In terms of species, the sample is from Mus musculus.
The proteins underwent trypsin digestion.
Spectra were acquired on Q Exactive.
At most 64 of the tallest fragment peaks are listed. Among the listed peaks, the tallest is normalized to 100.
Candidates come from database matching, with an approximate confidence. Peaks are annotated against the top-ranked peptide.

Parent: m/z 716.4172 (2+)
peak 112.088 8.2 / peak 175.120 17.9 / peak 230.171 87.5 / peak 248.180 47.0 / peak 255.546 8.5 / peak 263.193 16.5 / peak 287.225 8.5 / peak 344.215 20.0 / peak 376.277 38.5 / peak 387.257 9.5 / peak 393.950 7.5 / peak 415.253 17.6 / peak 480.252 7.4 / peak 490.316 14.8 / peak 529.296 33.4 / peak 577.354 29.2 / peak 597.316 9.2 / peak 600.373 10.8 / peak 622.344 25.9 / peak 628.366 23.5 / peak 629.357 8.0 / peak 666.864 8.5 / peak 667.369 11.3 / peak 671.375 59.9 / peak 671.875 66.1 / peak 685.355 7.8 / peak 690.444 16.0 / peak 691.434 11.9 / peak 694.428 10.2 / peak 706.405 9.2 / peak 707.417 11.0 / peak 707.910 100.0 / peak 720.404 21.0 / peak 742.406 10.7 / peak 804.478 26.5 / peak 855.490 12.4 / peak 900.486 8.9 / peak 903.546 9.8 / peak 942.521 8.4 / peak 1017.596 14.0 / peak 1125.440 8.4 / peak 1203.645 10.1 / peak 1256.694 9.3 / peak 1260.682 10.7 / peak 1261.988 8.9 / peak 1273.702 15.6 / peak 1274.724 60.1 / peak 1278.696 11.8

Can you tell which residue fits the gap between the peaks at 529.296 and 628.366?
Difference 99.070, in line with valine (V) (residue mass 99.068).

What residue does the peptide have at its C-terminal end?
Lysine (K).

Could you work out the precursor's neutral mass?
With 1.00728 as the proton mass, (m/z − 1.00728) × 2 = 1430.820 Da.

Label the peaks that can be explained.
y1 376.277, y2 490.316, y3 577.354, y4 690.444, y5 804.478, y6 903.546, y7 1017.596, b1 344.215, b2 415.253, b3 529.296, b4 628.366, b5 742.406, b6 855.490, b7 942.521, a2 387.257, a4 600.373, parent-H2O^2 707.417, parent-NH3^2 707.910, intact tag 230.171

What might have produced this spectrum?
[TMT6plex]-NANVNLSNK[TMT6plex] - 99%

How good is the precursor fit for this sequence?
The m/z calculates to 716.4196, so the error is -3.4 ppm.